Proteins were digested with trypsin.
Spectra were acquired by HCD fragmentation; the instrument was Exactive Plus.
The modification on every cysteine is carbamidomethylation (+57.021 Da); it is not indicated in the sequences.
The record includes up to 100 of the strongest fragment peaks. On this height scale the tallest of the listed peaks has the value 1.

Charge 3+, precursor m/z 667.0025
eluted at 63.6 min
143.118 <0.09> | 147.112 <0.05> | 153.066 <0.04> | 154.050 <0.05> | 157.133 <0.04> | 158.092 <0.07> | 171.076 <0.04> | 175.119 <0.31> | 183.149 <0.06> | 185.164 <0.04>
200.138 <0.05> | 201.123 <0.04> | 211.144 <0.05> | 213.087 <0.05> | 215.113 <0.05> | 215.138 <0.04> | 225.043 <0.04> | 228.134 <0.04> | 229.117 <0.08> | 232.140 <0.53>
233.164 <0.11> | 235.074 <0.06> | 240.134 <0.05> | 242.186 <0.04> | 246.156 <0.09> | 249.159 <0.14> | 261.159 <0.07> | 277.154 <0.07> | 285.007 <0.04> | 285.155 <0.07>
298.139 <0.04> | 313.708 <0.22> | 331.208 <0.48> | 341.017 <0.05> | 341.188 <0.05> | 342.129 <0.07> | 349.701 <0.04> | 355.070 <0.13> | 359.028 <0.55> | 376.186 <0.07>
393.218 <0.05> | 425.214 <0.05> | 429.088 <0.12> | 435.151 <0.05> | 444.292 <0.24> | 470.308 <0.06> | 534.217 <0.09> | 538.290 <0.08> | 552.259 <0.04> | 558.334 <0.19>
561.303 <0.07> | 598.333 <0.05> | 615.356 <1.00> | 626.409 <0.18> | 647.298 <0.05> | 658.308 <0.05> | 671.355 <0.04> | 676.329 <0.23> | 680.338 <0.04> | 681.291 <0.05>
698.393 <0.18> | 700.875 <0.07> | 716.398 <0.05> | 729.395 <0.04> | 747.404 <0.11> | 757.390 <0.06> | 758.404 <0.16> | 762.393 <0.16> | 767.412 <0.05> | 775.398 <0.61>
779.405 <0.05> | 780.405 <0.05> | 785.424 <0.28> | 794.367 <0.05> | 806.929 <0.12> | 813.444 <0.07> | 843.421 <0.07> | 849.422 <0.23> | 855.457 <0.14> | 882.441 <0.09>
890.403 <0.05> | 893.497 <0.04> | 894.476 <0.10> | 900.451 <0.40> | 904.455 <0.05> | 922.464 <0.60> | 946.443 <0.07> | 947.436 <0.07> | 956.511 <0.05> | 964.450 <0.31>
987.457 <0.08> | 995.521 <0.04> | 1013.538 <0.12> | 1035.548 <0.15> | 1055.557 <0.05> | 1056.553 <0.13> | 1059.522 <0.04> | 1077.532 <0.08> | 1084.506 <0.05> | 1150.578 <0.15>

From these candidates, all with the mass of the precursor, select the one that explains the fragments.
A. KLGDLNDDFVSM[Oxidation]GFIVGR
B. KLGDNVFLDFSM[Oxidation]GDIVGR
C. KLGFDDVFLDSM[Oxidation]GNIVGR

It's C: KLGFDDVFLDSM[Oxidation]GNIVGR. Ion matches (b and y): 6 for A, 5 for B and 18 for C.

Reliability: 0.99
Peak annotations: 158.09 [y1-NH3]; 175.12 [y1]; 200.14 [internal-NI-CO]; 201.12 [internal-LD-CO]; 215.11 [y2-NH3]; 228.13 [internal-NI]; 229.12 [internal-LD]; 232.14 [y2]; 233.16 [internal-FL-CO]; 235.07 [internal-SM[Oxidation]]; 242.19 [b2]; 261.16 [internal-FL]; 285.16 [internal-GNI]; 331.21 [y3]; 376.19 [internal-FLD]; 393.22 [y8-CH4SO^2+]; 425.21 [y8^2+]; 435.15 [internal-GFDD]; 444.29 [y4]; 558.33 [y5]; 561.30 [b5]; 598.33 [y6-NH3]; 615.36 [y6]; 676.33 [b6]; 698.39 [y7-CH4SO]; 747.40 [a7]; 757.39 [b7-H2O]; 762.39 [y7]; 775.40 [b7]; 785.42 [y8-CH4SO]; 849.42 [y8]; 894.48 [a8]; 900.45 [y9-CH4SO]; 904.46 [b8-H2O]; 922.46 [b8]; 946.44 [y9-H2O]; 964.45 [y9]; 1013.54 [y10-CH4SO]; 1035.55 [b9]; 1059.52 [y10-H2O]; 1077.53 [y10]; 1150.58 [b10]